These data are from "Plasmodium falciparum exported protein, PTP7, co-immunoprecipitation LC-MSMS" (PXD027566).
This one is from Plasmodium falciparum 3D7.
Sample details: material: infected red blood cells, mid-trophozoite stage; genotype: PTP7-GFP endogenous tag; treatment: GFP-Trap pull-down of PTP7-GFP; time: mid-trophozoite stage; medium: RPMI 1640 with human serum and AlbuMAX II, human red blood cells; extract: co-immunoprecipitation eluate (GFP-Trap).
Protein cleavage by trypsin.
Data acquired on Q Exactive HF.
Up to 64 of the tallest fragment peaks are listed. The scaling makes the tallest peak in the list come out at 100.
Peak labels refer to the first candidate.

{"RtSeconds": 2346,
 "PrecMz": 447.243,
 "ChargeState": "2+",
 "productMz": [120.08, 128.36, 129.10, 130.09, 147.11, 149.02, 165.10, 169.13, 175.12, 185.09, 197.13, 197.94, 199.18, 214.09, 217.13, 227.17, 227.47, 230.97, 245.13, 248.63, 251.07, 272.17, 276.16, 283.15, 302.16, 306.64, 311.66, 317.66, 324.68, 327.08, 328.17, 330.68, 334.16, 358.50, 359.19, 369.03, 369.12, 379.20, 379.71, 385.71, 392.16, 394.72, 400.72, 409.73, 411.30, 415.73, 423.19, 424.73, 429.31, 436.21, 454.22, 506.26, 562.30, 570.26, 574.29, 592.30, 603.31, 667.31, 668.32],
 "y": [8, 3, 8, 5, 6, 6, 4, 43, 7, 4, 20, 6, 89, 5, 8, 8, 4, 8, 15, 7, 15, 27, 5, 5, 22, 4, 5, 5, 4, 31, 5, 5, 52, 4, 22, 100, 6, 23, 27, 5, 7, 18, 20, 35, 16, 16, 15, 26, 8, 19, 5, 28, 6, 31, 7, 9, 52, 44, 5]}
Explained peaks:
* 120.08 = Imm-F
* 129.10 = y(1)-H2O+
* 130.09 = y(1)-NH3+
* 147.11 = y(1)+
* 199.18 = a(2)+
* 227.17 = b(2)+
* 276.16 = y(2)+
* 302.16 = y(5)-CH4SO++
* 334.16 = y(5)++
* 359.19 = y(3)-CH4SO+
* 392.16 = int PFM(ox)
* 423.19 = y(3)+
* 506.26 = y(4)-CH4SO+
* 570.26 = y(4)+
* 603.31 = y(5)-CH4SO+
* 667.31 = y(5)+
Possible peptides:
#1 LLPFM(ox)EK (confidence 98%)
Elemental formula: C42H68N8O11S; Intensity explained: 40%; Cleavages seen: 5 of 6; From protein: 40S ribosomal protein S6 (PF3D7_1342000, Q8IDR9); Organism: Plasmodium falciparum